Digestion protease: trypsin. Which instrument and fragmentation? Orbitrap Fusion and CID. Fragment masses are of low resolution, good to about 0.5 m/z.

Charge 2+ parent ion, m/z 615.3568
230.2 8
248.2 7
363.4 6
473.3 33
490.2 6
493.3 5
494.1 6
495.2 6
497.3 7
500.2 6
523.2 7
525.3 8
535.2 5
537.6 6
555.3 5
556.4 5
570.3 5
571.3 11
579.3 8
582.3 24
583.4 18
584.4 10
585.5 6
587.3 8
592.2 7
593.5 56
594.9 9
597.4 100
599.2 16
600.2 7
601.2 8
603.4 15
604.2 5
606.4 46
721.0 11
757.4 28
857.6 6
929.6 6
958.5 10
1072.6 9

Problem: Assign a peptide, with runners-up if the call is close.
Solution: [+229.1629]-AGDK[+42.0106]TLTPR
Match probability: 0.99

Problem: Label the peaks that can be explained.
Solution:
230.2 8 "unassigned"
248.2 7 "unassigned"
363.4 6 "unassigned"
473.3 33 "b3"
490.2 6 "unassigned"
493.3 5 "unassigned"
494.1 6 "unassigned"
495.2 6 "unassigned"
497.3 7 "unassigned"
500.2 6 "unassigned"
523.2 7 "unassigned"
525.3 8 "unassigned"
535.2 5 "unassigned"
537.6 6 "unassigned"
555.3 5 "unassigned"
556.4 5 "unassigned"
570.3 5 "y5-NH3"
571.3 11 "unassigned"
579.3 8 "unassigned"
582.3 24 "unassigned"
583.4 18 "unassigned"
584.4 10 "unassigned"
585.5 6 "unassigned"
587.3 8 "y5"
592.2 7 "unassigned"
593.5 56 "unassigned"
594.9 9 "unassigned"
597.4 100 "unassigned"
599.2 16 "unassigned"
600.2 7 "unassigned"
601.2 8 "unassigned"
603.4 15 "unassigned"
604.2 5 "unassigned"
606.4 46 "parent-H2O++"
721.0 11 "unassigned"
757.4 28 "y6"
857.6 6 "b6"
929.6 6 "y8"
958.5 10 "b7"
1072.6 9 "unassigned"

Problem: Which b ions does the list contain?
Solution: b3, b6 and b7.

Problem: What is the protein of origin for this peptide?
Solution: Proliferation marker protein Ki-67 (MKI67, P46013), residues 385 to 393.

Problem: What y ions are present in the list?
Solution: y5, y6 and y8.

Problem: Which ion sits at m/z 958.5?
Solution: You are looking at b7 at m/z 958.5, which corresponds to the first 7 residues (AGDKTLT), charge 1+.